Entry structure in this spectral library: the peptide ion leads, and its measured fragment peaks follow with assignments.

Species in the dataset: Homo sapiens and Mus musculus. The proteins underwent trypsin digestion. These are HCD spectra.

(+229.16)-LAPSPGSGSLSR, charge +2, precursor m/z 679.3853
mz=110.071, height=2
mz=112.087, height=3, ion=R-NH3 immonium
mz=136.076, height=2
mz=158.092, height=8, ion=y1-NH3
mz=169.097, height=2, ion=int AP
mz=173.149, height=5
mz=174.054, height=2
mz=175.102, height=2
mz=175.118, height=27, ion=y1
mz=175.156, height=4
mz=185.091, height=2, ion=int PS
mz=186.152, height=3
mz=188.159, height=7
mz=230.170, height=100, ion=intact tag
mz=242.113, height=2, ion=int SPG
mz=245.124, height=6, ion=y2-NH3
mz=248.180, height=5
mz=262.150, height=2, ion=y2
mz=273.212, height=2
mz=299.136, height=2, ion=int PGSG
mz=315.259, height=39, ion=a1
mz=317.201, height=4
mz=342.268, height=5
mz=343.254, height=70, ion=b1
mz=349.169, height=2
mz=368.156, height=4
mz=370.304, height=2
mz=375.233, height=2, ion=y3
mz=376.276, height=6
mz=380.701, height=2, ion=y8++
mz=386.166, height=4, ion=int PGSGS
mz=386.296, height=14, ion=a2
mz=414.291, height=50, ion=b2
mz=430.289, height=4
mz=462.266, height=3, ion=y4
mz=501.325, height=4
mz=511.347, height=2, ion=b3
mz=519.289, height=3, ion=y5
mz=530.349, height=8
mz=545.369, height=2
mz=568.276, height=3
mz=570.381, height=4, ion=a4
mz=573.306, height=2
mz=573.810, height=4
mz=580.366, height=4, ion=b4-H2O
mz=586.285, height=2
mz=598.376, height=20, ion=b4
mz=602.364, height=3
mz=604.318, height=4
mz=625.330, height=2
mz=638.327, height=3
mz=645.394, height=4
mz=646.843, height=3
mz=647.347, height=41
mz=660.361, height=2
mz=661.372, height=2
mz=663.347, height=3, ion=y7
mz=664.373, height=3
mz=666.329, height=4
mz=670.376, height=9, ion=precursor-H2O++
mz=698.440, height=3
mz=700.358, height=5
mz=719.431, height=4
mz=742.387, height=2, ion=y8-H2O
mz=743.371, height=8, ion=y8-NH3
mz=752.450, height=4, ion=b6
mz=760.394, height=16, ion=y8
mz=801.395, height=3
mz=817.454, height=2
mz=829.391, height=2
mz=839.483, height=4, ion=b7
mz=846.456, height=3
mz=847.434, height=8, ion=y9
mz=863.394, height=2
mz=914.467, height=3
mz=926.464, height=7, ion=y10-H2O
mz=927.455, height=6, ion=y10-NH3
mz=944.479, height=67, ion=y10
mz=955.531, height=4
mz=965.533, height=3, ion=b9-H2O
mz=977.479, height=3
mz=983.530, height=9, ion=b9
mz=997.498, height=4, ion=y11-H2O
mz=998.486, height=5, ion=y11-NH3
mz=1015.514, height=36, ion=y11
mz=1096.599, height=2
mz=1128.594, height=12
mz=1135.555, height=3
mz=1136.551, height=8
mz=1137.571, height=5
mz=1138.571, height=5
mz=1139.576, height=6
mz=1165.603, height=2
mz=1182.601, height=5
mz=1183.616, height=9
mz=1185.629, height=5
mz=1186.603, height=2
mz=1199.633, height=13
mz=1200.633, height=30
mz=1202.641, height=26
Certainty: secure, 99%

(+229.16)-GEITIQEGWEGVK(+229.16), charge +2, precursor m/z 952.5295
mz=119.758, height=3
mz=120.997, height=3
mz=136.075, height=3
mz=159.091, height=4, ion=W immonium
mz=173.149, height=4
mz=175.118, height=9
mz=175.156, height=5
mz=178.296, height=11
mz=184.058, height=3
mz=185.254, height=3
mz=186.155, height=4
mz=188.159, height=9
mz=203.537, height=4
mz=213.067, height=3
mz=213.089, height=5
mz=230.169, height=100, ion=intact tag
mz=236.724, height=4
mz=248.180, height=6
mz=258.106, height=3, ion=int QE
mz=259.197, height=4, ion=a1
mz=273.213, height=4
mz=287.191, height=10, ion=b1
mz=302.900, height=4
mz=315.257, height=5
mz=345.196, height=24
mz=376.275, height=77, ion=y1
mz=388.238, height=13, ion=a2
mz=416.234, height=58, ion=b2
mz=436.374, height=4
mz=444.265, height=5
mz=473.328, height=10
mz=475.344, height=13, ion=y2
mz=501.321, height=19, ion=a3
mz=523.342, height=11
mz=529.318, height=33, ion=b3
mz=532.366, height=41, ion=y3
mz=545.312, height=7
mz=586.348, height=11
mz=602.369, height=6, ion=a4
mz=612.355, height=13, ion=b4-H2O
mz=630.367, height=51, ion=b4
mz=660.343, height=18
mz=661.409, height=18, ion=y4
mz=686.408, height=7
mz=687.389, height=5
mz=715.456, height=10, ion=a5
mz=725.443, height=7, ion=b5-H2O
mz=743.452, height=28, ion=b5
mz=773.443, height=6
mz=847.484, height=8, ion=y5
mz=871.509, height=22, ion=b6
mz=887.482, height=7, ion=y6-NH3
mz=904.410, height=13
mz=904.511, height=21, ion=y6
mz=921.027, height=17
mz=943.513, height=9
mz=1000.552, height=29, ion=b7
mz=1017.497, height=6
mz=1033.551, height=14, ion=y7
mz=1057.577, height=16, ion=b8
mz=1058.562, height=5
mz=1143.587, height=5
mz=1144.586, height=6, ion=y8-NH3
mz=1161.617, height=19, ion=y8
mz=1215.655, height=4
mz=1243.682, height=6
mz=1244.620, height=6
mz=1274.708, height=8, ion=y9
mz=1275.668, height=5
mz=1372.709, height=12, ion=b10
mz=1375.748, height=11, ion=y10
mz=1429.698, height=6
mz=1488.821, height=6, ion=y11
mz=1528.757, height=7
mz=1729.907, height=6
mz=1731.851, height=7
mz=1745.912, height=12
mz=1746.918, height=18
Certainty: secure, 99%

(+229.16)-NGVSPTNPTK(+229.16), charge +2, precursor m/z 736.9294
mz=110.071, height=4
mz=118.126, height=3
mz=140.034, height=3
mz=156.123, height=3
mz=168.652, height=3
mz=175.117, height=4
mz=175.156, height=5
mz=176.159, height=6
mz=178.301, height=4
mz=188.159, height=10
mz=230.169, height=100, ion=intact tag
mz=248.179, height=9
mz=263.259, height=3
mz=344.214, height=10, ion=b1
mz=365.239, height=5
mz=376.275, height=43, ion=y1
mz=393.232, height=9
mz=401.236, height=15, ion=b2
mz=411.256, height=4
mz=454.797, height=58
mz=455.293, height=14
mz=472.306, height=11, ion=a3
mz=473.327, height=12
mz=500.302, height=20, ion=b3
mz=552.364, height=5
mz=558.308, height=10
mz=565.281, height=39
mz=570.382, height=30
mz=574.376, height=39, ion=y3
mz=587.336, height=18, ion=b4
mz=622.307, height=7
mz=629.353, height=5
mz=673.408, height=7
mz=688.424, height=10, ion=y4
mz=693.391, height=10
mz=705.399, height=7
mz=714.404, height=25
mz=728.417, height=17, ion=precursor-NH3++
mz=751.467, height=6
mz=753.477, height=7
mz=786.454, height=4
mz=833.428, height=6
mz=858.421, height=8
mz=863.536, height=6
mz=886.513, height=12, ion=y6
mz=899.477, height=12, ion=b7
mz=908.585, height=21
mz=909.609, height=5
mz=973.553, height=9, ion=y7
mz=974.542, height=6
mz=1227.660, height=5
mz=1243.680, height=6
mz=1270.692, height=5
mz=1272.675, height=5
mz=1273.687, height=7
mz=1298.702, height=7
mz=1299.690, height=6
mz=1300.699, height=7
mz=1314.731, height=14
mz=1315.728, height=28
mz=1318.741, height=22
mz=1319.719, height=7
Certainty: secure, 99%

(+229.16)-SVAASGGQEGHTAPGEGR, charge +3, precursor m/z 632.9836
mz=110.070, height=72, ion=H immonium
mz=156.075, height=13
mz=158.091, height=12, ion=y1-NH3
mz=167.091, height=21, ion=int GH-CO
mz=175.117, height=63, ion=y1
mz=176.160, height=8
mz=195.086, height=18, ion=int GH
mz=221.102, height=7, ion=int HT-H2O
mz=230.168, height=55, ion=intact tag
mz=232.138, height=55, ion=y2
mz=239.112, height=14, ion=int HT
mz=248.178, height=23
mz=278.122, height=11, ion=int GHT-H2O
mz=284.123, height=10, ion=int PGE
mz=289.206, height=7, ion=a1
mz=296.132, height=11, ion=int GHT
mz=304.161, height=6
mz=314.183, height=10
mz=317.199, height=31, ion=b1
mz=341.143, height=7, ion=int PGEG
mz=342.695, height=17
mz=380.210, height=11
mz=393.697, height=9
mz=394.200, height=16
mz=403.696, height=18, ion=y8-H2O++
mz=407.695, height=20
mz=408.196, height=31
mz=412.700, height=7, ion=y8++
mz=413.200, height=10
mz=416.268, height=27, ion=b2
mz=418.204, height=7, ion=y4
mz=432.222, height=27
mz=432.708, height=6
mz=433.231, height=13
mz=434.201, height=7
mz=441.713, height=6
mz=455.220, height=7
mz=481.729, height=13
mz=487.304, height=51, ion=b3
mz=498.226, height=19, ion=y5-NH3
mz=515.253, height=100, ion=y5
mz=530.347, height=7, ion=a4
mz=546.251, height=12
mz=558.340, height=49, ion=b4
mz=569.269, height=6
mz=583.294, height=10
mz=586.289, height=65, ion=y6
mz=591.803, height=26
mz=592.305, height=29
mz=601.803, height=11
mz=603.290, height=22
mz=605.798, height=13, ion=b11++
mz=606.302, height=21
mz=611.292, height=13
mz=615.389, height=6
mz=621.316, height=7
mz=624.301, height=37
mz=624.796, height=37
mz=627.305, height=19, ion=precursor-NH3+++
mz=638.811, height=7
mz=642.328, height=7
mz=642.826, height=12
mz=643.317, height=11
mz=645.370, height=27, ion=b5
mz=646.382, height=8
mz=647.316, height=21, ion=b12-H2O++
mz=648.329, height=8
mz=656.325, height=12, ion=b12++
mz=669.333, height=22
mz=677.322, height=23
mz=683.338, height=17
mz=687.335, height=89, ion=y7
mz=698.333, height=6
mz=702.391, height=23, ion=b6
mz=759.412, height=26, ion=b7
mz=777.411, height=7
mz=786.384, height=10
mz=814.386, height=10
mz=815.378, height=12
mz=824.395, height=13, ion=y8
mz=833.384, height=14
mz=834.384, height=38
mz=835.398, height=7
mz=859.477, height=10, ion=a8
mz=881.413, height=25, ion=y9
mz=887.469, height=26, ion=b8
mz=949.417, height=8
mz=962.448, height=7
mz=1010.448, height=11, ion=y10
mz=1011.466, height=9
mz=1016.507, height=23, ion=b9
mz=1036.433, height=15
mz=1073.529, height=42, ion=b10
mz=1075.524, height=10
mz=1090.463, height=9
mz=1091.485, height=24
mz=1092.471, height=6
mz=1093.466, height=7
mz=1107.478, height=27
mz=1108.479, height=58
Certainty: secure, 99%